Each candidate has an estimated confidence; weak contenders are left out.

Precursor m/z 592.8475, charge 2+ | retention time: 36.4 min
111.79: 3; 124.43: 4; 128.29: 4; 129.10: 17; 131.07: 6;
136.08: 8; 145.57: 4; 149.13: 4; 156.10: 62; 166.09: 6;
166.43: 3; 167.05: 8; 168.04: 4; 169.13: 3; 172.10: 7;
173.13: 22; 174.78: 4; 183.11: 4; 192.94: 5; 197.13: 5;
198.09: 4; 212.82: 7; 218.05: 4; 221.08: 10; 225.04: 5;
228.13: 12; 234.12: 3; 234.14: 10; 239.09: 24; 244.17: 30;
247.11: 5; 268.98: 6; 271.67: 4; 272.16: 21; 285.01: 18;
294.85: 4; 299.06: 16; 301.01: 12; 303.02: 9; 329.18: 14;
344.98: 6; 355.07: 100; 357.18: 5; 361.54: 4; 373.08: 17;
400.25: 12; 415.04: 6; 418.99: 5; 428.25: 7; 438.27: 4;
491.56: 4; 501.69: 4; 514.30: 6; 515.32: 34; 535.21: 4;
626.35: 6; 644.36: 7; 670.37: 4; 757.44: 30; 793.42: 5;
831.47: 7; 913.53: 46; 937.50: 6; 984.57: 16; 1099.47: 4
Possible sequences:
  K[+72.0211]AGVLEPAISK - 90%
PTMs: lactylation on K1; Molecular formula: C53H93N13O17; Theoretical neutral mass: 1183.6812 Da; Precursor error: -0.7 ppm; Bonds covered: 7 of 10; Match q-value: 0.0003; Measured neutral mass: 1183.680 Da; Stretches of unproven order: P7-I9, S10-K11
Ion assignments:
  129.10 y1-18
  173.13 a1
  228.13 AGV internal
  234.14 y2
  244.17 a2
  272.16 b2
  329.18 b3
  400.25 y4-18
  428.25 b4
  515.32 y5
  626.35 y6-18
  644.36 y6
  670.37 b6
  757.44 y7
  913.53 y9
  984.57 y10

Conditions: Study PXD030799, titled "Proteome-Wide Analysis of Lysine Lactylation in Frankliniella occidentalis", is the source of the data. Origin (species): Frankliniella sp. BIOUG14947-G11. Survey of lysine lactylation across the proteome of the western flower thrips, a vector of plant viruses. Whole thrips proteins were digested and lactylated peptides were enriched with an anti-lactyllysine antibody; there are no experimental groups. Recorded for this sample: material: whole insect; extract: anti-lactyllysine immunoaffinity enrichment. Digestion was done with trypsin. Measured on Q Exactive HF (HCD).